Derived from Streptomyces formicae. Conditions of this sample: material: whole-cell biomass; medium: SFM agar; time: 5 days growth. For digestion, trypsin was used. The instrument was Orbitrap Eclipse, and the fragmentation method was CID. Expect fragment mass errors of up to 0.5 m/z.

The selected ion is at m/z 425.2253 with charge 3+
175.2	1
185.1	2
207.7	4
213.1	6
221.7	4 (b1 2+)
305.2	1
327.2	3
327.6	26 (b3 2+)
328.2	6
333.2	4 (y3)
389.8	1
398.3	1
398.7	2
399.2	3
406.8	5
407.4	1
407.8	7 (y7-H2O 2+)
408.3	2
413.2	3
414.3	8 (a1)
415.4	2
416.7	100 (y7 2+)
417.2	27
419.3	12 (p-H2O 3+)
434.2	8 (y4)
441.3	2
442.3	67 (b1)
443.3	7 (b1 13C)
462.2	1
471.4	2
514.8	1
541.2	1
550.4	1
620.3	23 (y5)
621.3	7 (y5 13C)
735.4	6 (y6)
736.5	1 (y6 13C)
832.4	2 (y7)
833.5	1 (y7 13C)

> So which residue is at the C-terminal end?
Arginine, symbol R.

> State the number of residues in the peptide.
Number of residues: 8.

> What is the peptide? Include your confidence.
[TMTpro]-HPDWTSAR
Match confidence: firm, 99%

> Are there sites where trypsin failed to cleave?
Count: 0.

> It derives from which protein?
Putative secreted peptidase (KY5_2507c, A0A291Q7P9), residues 450 to 457.